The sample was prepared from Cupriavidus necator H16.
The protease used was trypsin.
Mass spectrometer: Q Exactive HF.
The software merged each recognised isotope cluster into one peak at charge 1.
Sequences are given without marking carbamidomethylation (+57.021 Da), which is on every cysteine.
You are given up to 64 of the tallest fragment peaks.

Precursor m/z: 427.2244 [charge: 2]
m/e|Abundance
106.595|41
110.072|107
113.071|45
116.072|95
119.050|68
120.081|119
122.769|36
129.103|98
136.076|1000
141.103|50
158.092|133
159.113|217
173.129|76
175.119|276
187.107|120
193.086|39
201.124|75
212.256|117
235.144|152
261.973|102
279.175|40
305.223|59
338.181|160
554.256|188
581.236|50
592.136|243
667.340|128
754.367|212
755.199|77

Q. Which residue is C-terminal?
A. Arginine, i.e. R.

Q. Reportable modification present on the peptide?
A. No.

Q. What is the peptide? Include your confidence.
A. VSLSEYR 0.99

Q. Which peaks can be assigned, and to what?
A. 136.076 [imm. Y], 175.119 [y1], 159.113 [a2], 754.367 [y6], 554.256 [y4], 338.181 [y2], 158.092 [y1-NH3], 667.340 [y5], 187.107 [b2], 173.129 [int SL-CO], 201.124 [int SL]